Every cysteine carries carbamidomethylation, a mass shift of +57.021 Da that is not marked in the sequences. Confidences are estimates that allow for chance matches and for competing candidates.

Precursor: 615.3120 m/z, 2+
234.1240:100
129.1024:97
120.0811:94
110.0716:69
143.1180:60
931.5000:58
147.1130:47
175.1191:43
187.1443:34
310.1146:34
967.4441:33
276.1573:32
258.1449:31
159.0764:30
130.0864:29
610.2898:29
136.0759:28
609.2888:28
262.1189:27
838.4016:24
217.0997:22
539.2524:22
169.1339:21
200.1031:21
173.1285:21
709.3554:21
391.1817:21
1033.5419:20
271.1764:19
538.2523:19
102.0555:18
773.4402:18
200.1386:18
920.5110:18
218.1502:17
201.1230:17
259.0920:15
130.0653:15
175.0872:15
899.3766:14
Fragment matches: 102.0555: imm(E), 110.0716: imm(H), 120.0811: imm(F), 129.1024: y1-H2O, 130.0864: y1-NH3, 147.1130: y1, 200.1386: y2-H2O, 201.1230: y2-NH3, 218.1502: y2, 310.1146: b3, 773.4402: y7, 920.5110: y8
Suggested sequence: DGHFALEELAK (99%)
Mods: none; Chemical formula: C55H84N14O18; Calculated monoisotopic mass: 1228.6088 Da; Precursor mass error: +0.5 ppm; Explained intensity: 37%; Backbone bonds with an ion: 4 of 10; Precursor neutral mass: 1228.609 Da; Residues the ladder does not order: D1-H3, A5-L9

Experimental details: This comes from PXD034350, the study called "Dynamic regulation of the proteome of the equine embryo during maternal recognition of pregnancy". Biological source: Equus caballus. Conditions of this sample: material: embryo (conceptus). Protease for the digest: trypsin. Instrument = Q Exactive HF; fragmentation = HCD.